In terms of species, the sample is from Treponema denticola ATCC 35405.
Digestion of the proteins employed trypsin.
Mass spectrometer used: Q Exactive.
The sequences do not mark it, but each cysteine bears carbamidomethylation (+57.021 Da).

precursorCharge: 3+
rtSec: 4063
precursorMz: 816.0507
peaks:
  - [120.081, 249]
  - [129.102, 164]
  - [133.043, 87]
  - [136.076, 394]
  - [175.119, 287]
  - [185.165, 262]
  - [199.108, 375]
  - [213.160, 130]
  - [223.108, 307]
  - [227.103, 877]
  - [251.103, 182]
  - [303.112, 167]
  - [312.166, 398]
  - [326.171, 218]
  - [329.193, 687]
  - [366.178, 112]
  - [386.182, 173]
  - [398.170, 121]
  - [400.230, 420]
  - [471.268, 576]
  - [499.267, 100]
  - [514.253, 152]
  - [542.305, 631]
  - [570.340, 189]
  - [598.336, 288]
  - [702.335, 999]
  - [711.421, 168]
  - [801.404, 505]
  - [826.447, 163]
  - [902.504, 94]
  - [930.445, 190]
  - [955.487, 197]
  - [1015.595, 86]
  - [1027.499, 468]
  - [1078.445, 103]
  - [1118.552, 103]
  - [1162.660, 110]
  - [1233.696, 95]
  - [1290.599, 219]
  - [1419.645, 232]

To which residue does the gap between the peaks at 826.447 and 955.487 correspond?
Taking the difference yields 129.040, in agreement with glutamate (E), residue mass 129.043.

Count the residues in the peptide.
It contains 22 residues.

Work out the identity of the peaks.
y7	702.335
internal-EP	227.103
y3	329.193
y6	542.305
y5	471.268
y8	801.404
y10	1027.499
y4	400.230
y3-NH3	312.166
imm Y	136.076
internal-EP-CO	199.108
b5	598.336
y1	175.119
a2	185.165
imm F	120.081
b12	1419.645
b11	1290.599
internal-PEV	326.171
b8	955.487
y9	930.445
a5	570.340
internal-TFH	386.182
b6	711.421
internal-CAA	303.112
b7	826.447
y10²⁺	514.253
b2	213.160
internal-HID	366.178
b9	1118.552
internal-TFHI	499.267
imm C(cam)	133.043

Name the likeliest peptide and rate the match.
IVTFHIDEYGDEPEVCAAAPGR
Confidence: 99%
Looks chimeric with: SYFAFISRPLTNSK (2+), giving b2 251.103, b3 398.170, y8 902.504, y9 1015.595, y10 1162.660, y11 1233.696